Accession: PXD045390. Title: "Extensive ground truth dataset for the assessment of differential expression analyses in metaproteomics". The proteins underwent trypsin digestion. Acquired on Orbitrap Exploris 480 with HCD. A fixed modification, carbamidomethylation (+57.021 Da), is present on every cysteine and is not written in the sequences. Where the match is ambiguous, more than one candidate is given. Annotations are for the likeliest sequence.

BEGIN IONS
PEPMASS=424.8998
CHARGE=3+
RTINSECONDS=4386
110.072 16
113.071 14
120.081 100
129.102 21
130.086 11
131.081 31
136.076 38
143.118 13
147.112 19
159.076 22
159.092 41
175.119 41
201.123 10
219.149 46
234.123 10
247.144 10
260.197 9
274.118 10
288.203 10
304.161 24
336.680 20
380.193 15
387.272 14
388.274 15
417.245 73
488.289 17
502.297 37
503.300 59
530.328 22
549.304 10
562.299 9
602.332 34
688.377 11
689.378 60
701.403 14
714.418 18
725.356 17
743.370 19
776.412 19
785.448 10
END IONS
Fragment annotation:
  175.12 y1+
  304.16 y2+
  417.25 y3+
  530.33 y4+
  380.19 b3+
  247.14 b4++
  743.37 b6+
  562.30 b5-H2O+
  725.36 b6-H2O+
  110.07 imm H
  136.08 imm Y
Candidate: LEHLSYLLER (0.90)
Modifications: none | Calculated mass: 1271.6874 Da | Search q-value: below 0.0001 | Neutral mass: 1271.678 Da | Residues whose order the peaks leave open: L1-H3, S5-Y6